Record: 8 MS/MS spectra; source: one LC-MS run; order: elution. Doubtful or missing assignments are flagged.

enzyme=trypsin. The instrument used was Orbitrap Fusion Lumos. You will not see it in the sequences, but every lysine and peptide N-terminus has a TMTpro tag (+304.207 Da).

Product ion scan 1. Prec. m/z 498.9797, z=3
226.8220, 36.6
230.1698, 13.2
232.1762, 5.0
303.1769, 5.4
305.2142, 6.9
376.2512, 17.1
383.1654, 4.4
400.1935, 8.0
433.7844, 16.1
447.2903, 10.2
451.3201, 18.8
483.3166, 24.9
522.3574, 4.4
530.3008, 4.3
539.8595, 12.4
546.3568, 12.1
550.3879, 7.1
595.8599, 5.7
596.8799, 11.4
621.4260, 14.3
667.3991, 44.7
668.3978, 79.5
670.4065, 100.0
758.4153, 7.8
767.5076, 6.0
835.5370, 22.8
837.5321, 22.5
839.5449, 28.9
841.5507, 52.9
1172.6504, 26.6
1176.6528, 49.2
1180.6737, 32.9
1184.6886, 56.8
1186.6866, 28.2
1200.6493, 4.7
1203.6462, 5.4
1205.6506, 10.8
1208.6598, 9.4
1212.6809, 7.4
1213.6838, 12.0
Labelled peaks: 303.1769 -> y2 +QR | 530.3008 -> y4 +IN | 758.4153 -> y6 +EV | 433.7844 -> b2++ +KE | 483.3166 -> b3++ +V | 539.8595 -> b4++ +I | 596.8799 -> b5++ +N | 400.1935 -> y3-NH3 | 305.2142 -> tag ion
Proposed peptide: KEVINQR - 0.90

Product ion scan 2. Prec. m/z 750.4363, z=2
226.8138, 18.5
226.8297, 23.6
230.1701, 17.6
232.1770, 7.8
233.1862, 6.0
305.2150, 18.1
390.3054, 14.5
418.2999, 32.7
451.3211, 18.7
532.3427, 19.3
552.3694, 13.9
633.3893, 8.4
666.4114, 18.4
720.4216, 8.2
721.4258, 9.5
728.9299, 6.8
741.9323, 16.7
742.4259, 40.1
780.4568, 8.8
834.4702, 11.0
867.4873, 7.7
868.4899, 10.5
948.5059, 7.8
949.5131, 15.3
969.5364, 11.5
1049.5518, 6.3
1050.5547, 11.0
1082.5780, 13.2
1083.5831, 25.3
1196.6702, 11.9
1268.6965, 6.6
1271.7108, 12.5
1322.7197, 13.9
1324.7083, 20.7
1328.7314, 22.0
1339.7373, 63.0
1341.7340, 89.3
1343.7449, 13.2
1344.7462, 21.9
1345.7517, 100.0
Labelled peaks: 451.3211 -> y1 +K | 552.3694 -> y2 +T | 666.4114 -> y3 +N | 780.4568 -> y4 +N | 867.4873 -> y5 +S | 1082.5780 -> y7 +NT | 418.2999 -> b1 +L | 532.3427 -> b2 +N | 633.3893 -> b3 +T | 720.4216 -> b4 +S | 834.4702 -> b5 +N | 948.5059 -> b6 +N | 1049.5518 -> b7 +T | 390.3054 -> a1 | 741.9323 -> parent-NH3++ | 305.2150 -> tag ion
Proposed peptide: LNTSNNTK - 0.99

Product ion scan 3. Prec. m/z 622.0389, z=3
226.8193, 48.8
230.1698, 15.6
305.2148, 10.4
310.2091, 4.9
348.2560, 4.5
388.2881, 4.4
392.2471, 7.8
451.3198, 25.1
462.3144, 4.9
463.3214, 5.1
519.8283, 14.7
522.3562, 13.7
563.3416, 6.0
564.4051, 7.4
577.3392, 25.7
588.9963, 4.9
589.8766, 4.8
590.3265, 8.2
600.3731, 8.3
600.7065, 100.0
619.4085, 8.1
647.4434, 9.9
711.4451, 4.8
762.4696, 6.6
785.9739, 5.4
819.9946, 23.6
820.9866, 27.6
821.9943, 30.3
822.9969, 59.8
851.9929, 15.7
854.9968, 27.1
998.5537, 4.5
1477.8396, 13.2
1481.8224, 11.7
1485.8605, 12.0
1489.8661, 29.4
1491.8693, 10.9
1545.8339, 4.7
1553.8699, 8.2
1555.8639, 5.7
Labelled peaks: 451.3198 -> y1 +K | 564.4051 -> y2 +L | 711.4451 -> y3 +M[Oxidation] | 392.2471 -> b1 +S | 462.3144 -> b3++ +VK | 519.8283 -> b4++ +D | 577.3392 -> b5++ +D | 647.4434 -> y3-CH4SO | 762.4696 -> y4-CH4SO | 463.3214 -> a2 | 600.7065 -> parent-CH4SO+++ | 305.2148 -> tag ion
Proposed peptide: SVKDDM[Oxidation]LK - 0.90

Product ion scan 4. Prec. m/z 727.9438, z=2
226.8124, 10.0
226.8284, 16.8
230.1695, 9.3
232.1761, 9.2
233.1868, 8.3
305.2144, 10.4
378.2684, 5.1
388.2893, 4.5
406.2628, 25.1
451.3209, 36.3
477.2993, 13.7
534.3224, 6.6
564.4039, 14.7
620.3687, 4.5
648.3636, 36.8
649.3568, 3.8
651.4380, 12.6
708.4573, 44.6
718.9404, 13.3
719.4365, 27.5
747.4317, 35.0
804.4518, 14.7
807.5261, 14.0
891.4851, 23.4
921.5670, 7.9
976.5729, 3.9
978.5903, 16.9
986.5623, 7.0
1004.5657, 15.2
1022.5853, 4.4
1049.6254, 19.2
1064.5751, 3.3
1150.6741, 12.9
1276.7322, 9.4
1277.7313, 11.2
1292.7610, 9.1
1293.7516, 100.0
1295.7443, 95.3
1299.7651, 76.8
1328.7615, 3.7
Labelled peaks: 451.3209 -> y1 +K | 564.4039 -> y2 +L | 651.4380 -> y3 +S | 708.4573 -> y4 +G | 807.5261 -> y5 +V | 921.5670 -> y6 +N | 978.5903 -> y7 +G | 1049.6254 -> y8 +A | 406.2628 -> b1 +T | 477.2993 -> b2 +A | 534.3224 -> b3 +G | 648.3636 -> b4 +N | 747.4317 -> b5 +V | 804.4518 -> b6 +G | 891.4851 -> b7 +S | 1004.5657 -> b8 +L | 986.5623 -> b8-H2O | 378.2684 -> a1 | 620.3687 -> a4 | 976.5729 -> a8 | 718.9404 -> parent-H2O++ | 719.4365 -> parent-NH3++ | 305.2144 -> tag ion
Proposed peptide: TAGNVGSLK - 0.99

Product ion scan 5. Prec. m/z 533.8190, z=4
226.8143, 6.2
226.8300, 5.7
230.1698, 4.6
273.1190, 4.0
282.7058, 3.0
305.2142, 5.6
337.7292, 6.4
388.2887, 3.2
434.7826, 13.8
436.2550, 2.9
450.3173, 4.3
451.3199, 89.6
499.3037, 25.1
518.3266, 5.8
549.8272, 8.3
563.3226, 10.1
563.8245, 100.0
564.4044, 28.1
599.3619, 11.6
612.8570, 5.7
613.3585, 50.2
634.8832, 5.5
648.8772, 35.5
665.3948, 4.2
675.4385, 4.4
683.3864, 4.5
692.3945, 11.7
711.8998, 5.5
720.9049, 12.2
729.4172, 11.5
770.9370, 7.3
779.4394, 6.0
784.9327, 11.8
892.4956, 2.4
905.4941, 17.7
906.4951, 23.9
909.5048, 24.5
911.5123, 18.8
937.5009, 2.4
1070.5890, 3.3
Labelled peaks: 451.3199 -> y1 +K | 564.4044 -> y2 +I | 282.7058 -> y2++ | 436.2550 -> b1 +M | 434.7826 -> b2++ +K | 499.3037 -> b3++ +E | 563.8245 -> b4++ +E | 613.3585 -> b5++ +V | 648.8772 -> b6++ +A | 692.3945 -> b7++ +S | 720.9049 -> b8++ +G | 784.9327 -> b9++ +Q | 675.4385 -> y3-NH3 | 683.3864 -> b7-H2O++ | 711.8998 -> b8-H2O++ | 273.1190 -> int(SGQ) | 305.2142 -> tag ion
Proposed peptide: MKEEVASGQIK - 0.99

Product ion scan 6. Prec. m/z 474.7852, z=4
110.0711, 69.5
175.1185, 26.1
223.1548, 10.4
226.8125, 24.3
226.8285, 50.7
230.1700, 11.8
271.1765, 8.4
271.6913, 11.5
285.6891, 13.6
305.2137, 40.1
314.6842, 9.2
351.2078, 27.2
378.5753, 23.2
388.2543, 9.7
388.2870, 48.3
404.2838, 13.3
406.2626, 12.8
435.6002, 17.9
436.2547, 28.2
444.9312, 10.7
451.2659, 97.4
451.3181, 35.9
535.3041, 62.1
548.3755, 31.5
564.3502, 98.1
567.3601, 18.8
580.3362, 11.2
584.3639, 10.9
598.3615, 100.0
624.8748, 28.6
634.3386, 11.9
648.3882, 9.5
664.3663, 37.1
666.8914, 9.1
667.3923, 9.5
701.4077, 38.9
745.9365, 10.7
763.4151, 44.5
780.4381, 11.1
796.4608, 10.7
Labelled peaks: 175.1185 -> y1 +R | 451.2659 -> y3 +YL | 564.3502 -> y4 +I | 701.4077 -> y5 +H | 351.2078 -> y5++ | 567.3601 -> y6++ +K | 378.5753 -> y6+++ | 624.8748 -> y7++ +D | 745.9365 -> y9++ +EI | 406.2626 -> b1 +T | 535.3041 -> b2 +E | 648.3882 -> b3 +I | 763.4151 -> b4 +D | 598.3615 -> b5++ +K | 666.8914 -> b6++ +H | 444.9312 -> b6+++ | 271.1765 -> y2-NH3 | 110.0711 -> imm. H | 305.2137 -> tag ion | 667.3923 -> b6++ iso1
Proposed peptide: TEIDKHIYLR - 0.99

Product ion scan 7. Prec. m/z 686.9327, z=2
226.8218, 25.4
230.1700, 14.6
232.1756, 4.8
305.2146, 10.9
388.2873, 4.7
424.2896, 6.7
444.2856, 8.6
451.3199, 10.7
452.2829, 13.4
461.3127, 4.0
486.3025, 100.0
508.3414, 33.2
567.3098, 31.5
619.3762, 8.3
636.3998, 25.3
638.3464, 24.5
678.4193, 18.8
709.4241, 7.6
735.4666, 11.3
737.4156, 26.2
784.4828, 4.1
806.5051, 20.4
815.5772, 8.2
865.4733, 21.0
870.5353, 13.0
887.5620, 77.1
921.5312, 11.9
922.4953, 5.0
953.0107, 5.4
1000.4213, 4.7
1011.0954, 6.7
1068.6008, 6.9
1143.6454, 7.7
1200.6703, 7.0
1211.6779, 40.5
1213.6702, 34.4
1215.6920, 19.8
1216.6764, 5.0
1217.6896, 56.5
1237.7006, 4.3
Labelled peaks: 486.3025 -> y4 | 461.3127 -> b1 +R | 887.5620 -> b5 | 444.2856 -> b5++ | 870.5353 -> b5-NH3 | 678.4193 -> parent-NH3++ | 305.2146 -> tag ion
Proposed peptide: RLVVDPITR - 0.80; other - 0.20

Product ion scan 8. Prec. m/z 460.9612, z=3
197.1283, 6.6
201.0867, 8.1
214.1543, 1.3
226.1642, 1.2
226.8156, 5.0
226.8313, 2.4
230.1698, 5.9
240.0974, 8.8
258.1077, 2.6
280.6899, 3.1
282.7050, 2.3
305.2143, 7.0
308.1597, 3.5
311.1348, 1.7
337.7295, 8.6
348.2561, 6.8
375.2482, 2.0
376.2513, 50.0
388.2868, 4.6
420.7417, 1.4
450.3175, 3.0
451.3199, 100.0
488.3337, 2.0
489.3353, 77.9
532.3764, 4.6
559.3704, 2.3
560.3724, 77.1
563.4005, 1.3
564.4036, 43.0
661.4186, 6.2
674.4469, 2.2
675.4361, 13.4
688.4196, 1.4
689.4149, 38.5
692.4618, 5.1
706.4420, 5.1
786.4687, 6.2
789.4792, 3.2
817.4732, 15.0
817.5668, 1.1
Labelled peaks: 451.3199 -> y1 +K | 226.1642 -> y1++ | 564.4036 -> y2 +L | 282.7050 -> y2++ | 692.4618 -> y3 +Q | 376.2513 -> b1 +A | 489.3353 -> b2 +I | 560.3724 -> b3 +A | 689.4149 -> b4 +E | 817.4732 -> b5 +Q | 674.4469 -> y3-H2O | 675.4361 -> y3-NH3 | 348.2561 -> a1 | 532.3764 -> a3 | 661.4186 -> a4 | 789.4792 -> a5 | 201.0867 -> int(AE) | 240.0974 -> int(EQ-H2O) | 258.1077 -> int(EQ) | 305.2143 -> tag ion
Proposed peptide: AIAEQLK - 0.95